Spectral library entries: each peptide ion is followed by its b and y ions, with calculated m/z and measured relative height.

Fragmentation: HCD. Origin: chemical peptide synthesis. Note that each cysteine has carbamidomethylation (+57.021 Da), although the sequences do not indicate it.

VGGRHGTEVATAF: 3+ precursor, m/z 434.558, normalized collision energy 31
mz[157.097]=1 b2
mz[166.086]=93 y1
mz[237.123]=15 y2
mz[333.178]=7 b7(2+)
mz[370.220]=3 b4
mz[397.699]=100 b8(2+)
mz[447.233]=65 b9(2+)
mz[482.752]=33 b10(2+)
mz[507.279]=4 b5
mz[533.275]=7 b11(2+)
mz[564.300]=2 b6
mz[568.794]=2 b12(2+)
mz[665.348]=4 b7
mz[794.390]=29 b8
mz[795.388]=12 y8
mz[893.459]=5 b9
mz[964.496]=5 b10

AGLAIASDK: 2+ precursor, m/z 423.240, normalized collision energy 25
mz[129.066]=9 b2
mz[147.113]=7 y1
mz[242.150]=37 b3
mz[262.140]=2 y2
mz[267.150]=3 y5(2+)
mz[313.187]=24 b4
mz[349.172]=11 y3
mz[359.211]=20 y7(2+)
mz[387.721]=2 y8(2+)
mz[420.209]=41 y4
mz[426.271]=4 b5
mz[533.293]=65 y5
mz[604.330]=100 y6
mz[717.414]=14 y7
mz[774.436]=24 y8

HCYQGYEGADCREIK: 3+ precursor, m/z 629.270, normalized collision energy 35
mz[147.113]=73 y1
mz[260.197]=41 y2
mz[298.097]=80 b2
mz[323.624]=31 b5(2+)
mz[353.189]=41 y5(2+)
mz[410.703]=13 y6(2+)
mz[461.160]=19 b3
mz[474.732]=31 y8(2+)
mz[589.219]=32 b4
mz[620.785]=37 y10(2+)
mz[646.240]=100 b5
mz[649.296]=30 y11(2+)
mz[713.325]=18 y12(2+)
mz[794.857]=38 y13(2+)
mz[809.304]=41 b6
mz[813.807]=43 b13(2+)
mz[820.398]=40 y6
mz[870.349]=24 b14(2+)
mz[874.872]=42 y14(2+)
mz[948.457]=55 y8
mz[1077.499]=39 y9
mz[1297.584]=17 y11

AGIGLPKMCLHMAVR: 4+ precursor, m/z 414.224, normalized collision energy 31
mz[129.066]=7 b2
mz[175.119]=30 y1
mz[242.150]=4 b3
mz[274.187]=5 y2
mz[299.171]=5 b4
mz[307.166]=5 y5(2+)
mz[345.224]=13 y3
mz[382.530]=3 y9(3+)
mz[414.880]=63 y10(3+)
mz[443.723]=4 y7(2+)
mz[471.582]=16 y12(3+)
mz[476.265]=24 y4
mz[509.243]=20 y8(2+)
mz[528.284]=12 y14(3+)
mz[573.291]=28 y9(2+)
mz[613.324]=24 y5
mz[621.817]=100 y10(2+)
mz[706.870]=18 y12(2+)
mz[726.408]=13 y6
mz[886.439]=17 y7
mz[1017.479]=24 y8
mz[1145.574]=4 y9

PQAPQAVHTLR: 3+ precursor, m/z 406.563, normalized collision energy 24
mz[175.119]=4 y1
mz[226.119]=37 b2
mz[263.658]=22 y4(2+)
mz[288.203]=3 y2
mz[297.156]=32 b3
mz[313.193]=7 y5(2+)
mz[348.711]=3 y6(2+)
mz[389.251]=17 y3
mz[394.208]=2 b4
mz[412.741]=3 y7(2+)
mz[415.219]=9 b8(2+)
mz[461.267]=79 y8(2+)
mz[465.743]=2 b9(2+)
mz[496.785]=100 y9(2+)
mz[522.267]=9 b5
mz[526.310]=48 y4
mz[560.815]=21 y10(2+)
mz[593.304]=21 b6
mz[625.378]=10 y5
mz[692.373]=6 b7
mz[696.415]=10 y6
mz[824.474]=4 y7
mz[921.526]=6 y8

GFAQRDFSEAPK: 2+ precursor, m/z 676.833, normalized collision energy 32
mz[147.113]=15 y1
mz[205.097]=6 b2
mz[244.166]=100 y2
mz[276.134]=2 b3
mz[315.203]=19 y3
mz[404.193]=1 b4
mz[411.698]=1 b7(2+)
mz[444.245]=2 y4
mz[455.214]=1 b8(2+)
mz[519.736]=2 b9(2+)
mz[531.277]=2 y5
mz[539.270]=1 y9(2+)
mz[555.254]=1 b10(2+)
mz[560.294]=3 b5
mz[574.788]=3 y10(2+)
mz[603.781]=1 b11(2+)
mz[675.321]=9 b6
mz[678.346]=4 y6
mz[793.373]=2 y7
mz[822.389]=4 b7
mz[909.421]=5 b8
mz[949.474]=1 y8
mz[1038.464]=51 b9
mz[1077.532]=1 y9
mz[1109.501]=64 b10
mz[1148.569]=2 y10

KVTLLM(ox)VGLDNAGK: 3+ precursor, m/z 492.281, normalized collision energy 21
mz[147.113]=1 y1
mz[204.134]=3 y2
mz[228.171]=1 b2
mz[275.171]=1 y3
mz[278.197]=3 b5(2+)
mz[309.166]=4 y6(2+)
mz[329.218]=2 b3
mz[337.677]=9 y7(2+)
mz[351.715]=87 b6(2+)
mz[387.211]=13 y8(2+)
mz[389.214]=5 y4
mz[401.249]=11 b7(2+)
mz[429.760]=16 b8(2+)
mz[442.302]=10 b4
mz[460.729]=21 y9(2+)
mz[486.302]=4 b9(2+)
mz[504.241]=33 y5
mz[517.271]=5 y10(2+)
mz[543.815]=1 b10(2+)
mz[555.386]=55 b5
mz[573.813]=2 y11(2+)
mz[617.325]=39 y6
mz[624.337]=3 y12(2+)
mz[636.355]=2 b12(2+)
mz[674.347]=100 y7
mz[702.422]=55 b6
mz[773.415]=59 y8
mz[801.490]=10 b7
mz[858.512]=10 b8
mz[920.451]=3 y9

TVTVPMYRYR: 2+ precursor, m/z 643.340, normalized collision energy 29
mz[175.119]=27 y1
mz[201.123]=46 b2
mz[302.171]=50 b3
mz[443.224]=56 y6(2+)
mz[492.758]=6 y7(2+)
mz[543.282]=34 y8(2+)
mz[592.816]=7 y9(2+)
mz[885.440]=100 y6
mz[948.497]=5 b8
mz[1085.556]=28 y8